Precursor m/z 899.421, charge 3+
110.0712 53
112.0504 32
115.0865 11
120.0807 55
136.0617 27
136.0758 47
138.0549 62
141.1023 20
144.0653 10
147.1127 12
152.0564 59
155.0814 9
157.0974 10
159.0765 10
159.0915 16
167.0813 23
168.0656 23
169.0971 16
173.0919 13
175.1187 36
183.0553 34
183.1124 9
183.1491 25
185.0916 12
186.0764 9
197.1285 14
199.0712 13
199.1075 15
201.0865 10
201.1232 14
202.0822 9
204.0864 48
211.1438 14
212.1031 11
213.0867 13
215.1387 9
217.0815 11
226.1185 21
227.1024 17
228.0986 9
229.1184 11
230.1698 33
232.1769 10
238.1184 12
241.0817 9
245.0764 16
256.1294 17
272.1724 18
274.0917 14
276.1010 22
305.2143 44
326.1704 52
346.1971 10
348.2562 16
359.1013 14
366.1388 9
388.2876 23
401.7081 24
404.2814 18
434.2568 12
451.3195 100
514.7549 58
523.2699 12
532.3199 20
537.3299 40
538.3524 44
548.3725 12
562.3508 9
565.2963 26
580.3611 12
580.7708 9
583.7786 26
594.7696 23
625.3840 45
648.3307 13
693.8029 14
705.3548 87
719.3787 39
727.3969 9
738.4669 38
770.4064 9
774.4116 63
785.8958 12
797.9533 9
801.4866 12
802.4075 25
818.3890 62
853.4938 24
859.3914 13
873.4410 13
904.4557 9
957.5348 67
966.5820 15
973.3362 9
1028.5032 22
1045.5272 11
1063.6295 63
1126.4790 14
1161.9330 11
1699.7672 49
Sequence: [TMTpro]-EMAS[Phospho]PPEC[Carbamidomethyl]SEMPLDLSSK[TMTpro]
Est. probability: 99%
Molecular formula: C98[13C]14H185N22[15N]4O41PS3; Bonds covered: 10 of 17
Interpreted peaks: 451.3195 is y1+; 705.3548 is b4-H3PO4+; 1063.6295 is y7+; 326.1704 is int(PLD); 625.3840 is y3+; 538.3524 is y2+; 305.2143 is cleaved tag; 738.4669 is y4+; 565.2963 is b2+; 802.4075 is b5-H3PO4+; 853.4938 is y5+; 1028.5032 is b7-H3PO4+; 532.3199 is y7++; 966.5820 is y6+; 1126.4790 is b7+; 434.2568 is b1+; 785.8958 is y11++

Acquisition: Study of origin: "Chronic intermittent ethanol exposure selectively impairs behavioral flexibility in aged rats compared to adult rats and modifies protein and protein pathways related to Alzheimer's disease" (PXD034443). Sample from Rattus norvegicus. Conditions of this sample: material: hippocampus; time: young adult (8 weeks old at start); extract: phosphopeptide enrichment; tmt mix: ethanol gavage and water gavage rats; fraction: 10. Proteolysis was carried out with trypsin. MS instrument: Q Exactive HF.